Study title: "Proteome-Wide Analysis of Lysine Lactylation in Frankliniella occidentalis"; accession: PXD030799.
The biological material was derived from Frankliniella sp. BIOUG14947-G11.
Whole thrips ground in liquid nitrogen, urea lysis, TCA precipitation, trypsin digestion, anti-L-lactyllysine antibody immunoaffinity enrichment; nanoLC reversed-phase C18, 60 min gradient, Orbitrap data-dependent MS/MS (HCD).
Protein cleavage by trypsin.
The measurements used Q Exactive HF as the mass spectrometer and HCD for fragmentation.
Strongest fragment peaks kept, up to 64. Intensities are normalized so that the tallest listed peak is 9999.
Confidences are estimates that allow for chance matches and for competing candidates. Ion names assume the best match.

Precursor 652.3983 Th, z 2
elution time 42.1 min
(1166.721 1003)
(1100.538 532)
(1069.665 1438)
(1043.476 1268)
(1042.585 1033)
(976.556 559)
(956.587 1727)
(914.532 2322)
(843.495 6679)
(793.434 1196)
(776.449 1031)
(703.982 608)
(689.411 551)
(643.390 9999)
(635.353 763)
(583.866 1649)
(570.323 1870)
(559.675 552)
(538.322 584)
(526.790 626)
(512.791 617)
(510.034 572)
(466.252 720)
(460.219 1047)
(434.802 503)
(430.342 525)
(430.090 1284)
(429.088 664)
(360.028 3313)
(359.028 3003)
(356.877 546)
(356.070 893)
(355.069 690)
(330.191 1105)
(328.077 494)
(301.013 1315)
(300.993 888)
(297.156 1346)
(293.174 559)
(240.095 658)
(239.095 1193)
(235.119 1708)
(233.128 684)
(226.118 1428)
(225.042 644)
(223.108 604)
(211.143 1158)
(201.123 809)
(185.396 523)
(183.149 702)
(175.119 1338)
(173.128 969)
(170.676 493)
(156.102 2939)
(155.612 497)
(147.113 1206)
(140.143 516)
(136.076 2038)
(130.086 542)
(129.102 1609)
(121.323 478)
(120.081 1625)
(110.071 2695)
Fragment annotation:
175.119 → y_1+ +R
643.390 → y_5+
843.495 → y_6+ +K(+72.02)
956.587 → y_7+ +I
1069.665 → y_8+ +L
1166.721 → y_9+ +P
583.866 → y_9++
235.119 → b_2+ +HP
330.191 → b_3-H2O+
110.071 → immonium H
What it could be:
1) HPLIK(+72.02)NLLQR	0.90
Formula: C59H102N18O15; Calculated monoisotopic mass: 1302.7772 Da; Precursor mass error: +3.7 ppm; Intensity explained: 35%; Backbone bonds with an ion: 6 of 9; Observed mass: 1302.782 Da; Order not fixed by the main ion series: N6-Q9